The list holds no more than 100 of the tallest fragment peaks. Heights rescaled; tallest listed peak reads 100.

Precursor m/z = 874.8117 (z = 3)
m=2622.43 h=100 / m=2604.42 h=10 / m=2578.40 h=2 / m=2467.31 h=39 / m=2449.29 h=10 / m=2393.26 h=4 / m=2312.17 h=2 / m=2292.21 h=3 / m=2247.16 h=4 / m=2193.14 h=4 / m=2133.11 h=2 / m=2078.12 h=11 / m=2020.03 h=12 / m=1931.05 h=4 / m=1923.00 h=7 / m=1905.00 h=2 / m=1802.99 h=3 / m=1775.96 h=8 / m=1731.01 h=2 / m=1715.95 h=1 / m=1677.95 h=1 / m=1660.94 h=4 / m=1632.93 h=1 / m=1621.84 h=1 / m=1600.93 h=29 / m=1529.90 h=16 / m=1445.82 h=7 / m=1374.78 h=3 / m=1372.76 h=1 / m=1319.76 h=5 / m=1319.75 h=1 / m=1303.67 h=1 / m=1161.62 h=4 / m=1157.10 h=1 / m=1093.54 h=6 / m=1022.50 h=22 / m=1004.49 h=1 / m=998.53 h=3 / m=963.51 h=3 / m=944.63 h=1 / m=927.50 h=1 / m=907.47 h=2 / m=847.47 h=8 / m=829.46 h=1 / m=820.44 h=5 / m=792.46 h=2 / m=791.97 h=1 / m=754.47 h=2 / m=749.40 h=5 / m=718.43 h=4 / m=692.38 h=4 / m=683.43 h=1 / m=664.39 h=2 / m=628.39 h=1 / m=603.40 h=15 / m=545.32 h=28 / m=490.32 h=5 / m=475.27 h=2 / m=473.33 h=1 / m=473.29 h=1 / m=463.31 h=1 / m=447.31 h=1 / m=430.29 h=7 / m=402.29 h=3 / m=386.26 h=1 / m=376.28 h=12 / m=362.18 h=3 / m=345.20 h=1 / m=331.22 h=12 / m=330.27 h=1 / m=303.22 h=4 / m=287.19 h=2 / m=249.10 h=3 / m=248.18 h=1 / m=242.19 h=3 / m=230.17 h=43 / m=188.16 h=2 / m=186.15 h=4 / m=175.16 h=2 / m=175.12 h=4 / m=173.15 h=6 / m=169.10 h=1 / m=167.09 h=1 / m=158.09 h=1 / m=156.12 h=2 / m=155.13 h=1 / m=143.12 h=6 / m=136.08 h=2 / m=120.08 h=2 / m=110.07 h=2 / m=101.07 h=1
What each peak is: {"imm F": 120.08, "int(AP)": 169.10, "whole tag": 230.17, "a1": 303.22, "b1": 331.22, "y1": 376.28, "a2": 402.29, "b2": 430.29, "y2-NH3": 473.29, "y2": 490.32, "b3": 545.32, "y3": 603.40, "a4": 664.39, "int(PLK(tmt)D)": 683.43, "b4": 692.38, "y4": 718.43, "b5": 749.40, "y10-H2O^2+": 791.97, "y10-NH3^2+": 792.46, "b6": 820.44, "y5-H2O": 829.46, "y5": 847.47, "b7": 907.47, "int(PLK(tmt)DED)": 927.50, "b8-H2O": 1004.49, "b8": 1022.50, "b9": 1093.54, "b11": 1303.67, "y7": 1319.75, "y9": 1529.90, "y10": 1600.93, "a12": 1632.93, "b12": 1660.94, "y11": 1715.95, "b13": 1775.96, "y12": 1802.99, "b14": 1905.00, "y14": 1931.05, "b15": 2020.03, "y15": 2078.12, "b16": 2133.11, "y16": 2193.14, "b17": 2247.16, "y17": 2292.21, "parent": 2622.43}
Interpretation: (tmt)-TVDFGASDAPLK(tmt)DEDLNK(tmt) (prob. 99%)
PTMs: a TMT 6/10/11-plex tag on the N-terminus, a TMT 6/10/11-plex tag on K12 and a TMT 6/10/11-plex tag on K18; Calculated monoisotopic mass: 2621.4157 Da; Matched intensity: 71%; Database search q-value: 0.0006; From protein: Phosphate-binding protein PstS (pstS, Q0K8Y8); Location: 70-87; Taxon: Cupriavidus necator; Residues whose order the peaks leave open: P10-L11

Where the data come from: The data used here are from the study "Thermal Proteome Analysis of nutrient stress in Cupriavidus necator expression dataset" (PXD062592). Sample source (organism): Cupriavidus necator H16. Protein digestion was performed with trypsin. MS/MS acquired on Q Exactive. Multiply charged fragments may be listed at their singly charged m/z, since the data were charge-deconvoluted.